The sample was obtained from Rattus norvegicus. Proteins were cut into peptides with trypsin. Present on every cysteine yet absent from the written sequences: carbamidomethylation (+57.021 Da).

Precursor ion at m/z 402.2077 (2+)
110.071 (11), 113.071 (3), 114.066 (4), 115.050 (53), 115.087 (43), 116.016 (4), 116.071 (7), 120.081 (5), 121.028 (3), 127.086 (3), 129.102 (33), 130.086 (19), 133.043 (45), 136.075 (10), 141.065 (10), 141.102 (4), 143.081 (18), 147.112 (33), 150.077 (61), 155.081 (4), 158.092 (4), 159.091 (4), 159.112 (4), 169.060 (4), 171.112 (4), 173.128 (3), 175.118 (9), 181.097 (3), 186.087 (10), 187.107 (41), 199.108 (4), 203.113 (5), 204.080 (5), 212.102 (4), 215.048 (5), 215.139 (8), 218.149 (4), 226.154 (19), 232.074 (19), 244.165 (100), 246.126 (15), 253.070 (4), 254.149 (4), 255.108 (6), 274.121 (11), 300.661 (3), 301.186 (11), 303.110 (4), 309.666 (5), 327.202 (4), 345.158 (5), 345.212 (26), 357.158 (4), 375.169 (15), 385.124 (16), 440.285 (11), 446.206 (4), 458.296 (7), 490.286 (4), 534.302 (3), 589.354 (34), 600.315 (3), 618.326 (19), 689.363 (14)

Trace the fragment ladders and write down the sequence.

Precursor: m/z 402.2077; charge: 2+; neutral mass: 802.401 Da.

y ladder from the C-terminus, baseline water + proton = 19.018:
y1 147.112: +128.094 = K
y2 244.165: +97.053 = P
y3 345.212: +101.047 = T
y4 458.296: +113.084 = L/I
y5 618.326: +160.030 = C(+57.02)
y6 689.363: +71.037 = A
Last y ion to MH+: 114.05 = maybe N, or G + G

b series, N-terminal residue first, counted from a proton (1.007):
b? 115.050: +114.043 = maybe N, or G + G
b? 186.087: +71.037 = A

That gives [114.043]ACLTPK; these steps do not settle the rest. Read L as L or I.

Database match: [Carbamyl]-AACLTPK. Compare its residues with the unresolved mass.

114.043 = [Carbamyl]-A (calculated 114.043)
Calculated mass 802.401 Da; observed 802.401 Da.

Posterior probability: 85%
Fragment ions:
* 115.050 = b1+
* 129.102 = y1-H2O+
* 130.086 = y1-NH3+
* 133.043 = immonium C(cam)
* 147.112 = y1+
* 158.092 = a2+
* 186.087 = b2+
* 226.154 = y2-H2O+
* 244.165 = y2+
* 300.661 = y5-H2O++
* 309.666 = y5++
* 327.202 = y3-H2O+
* 345.158 = ACL internal
* 345.212 = y3+
* 357.158 = CLT-H2O internal
* 375.169 = CLT internal
* 440.285 = y4-H2O+
* 446.206 = ACLT internal
* 458.296 = y4+
* 600.315 = y5-H2O+
* 618.326 = y5+
* 689.363 = y6+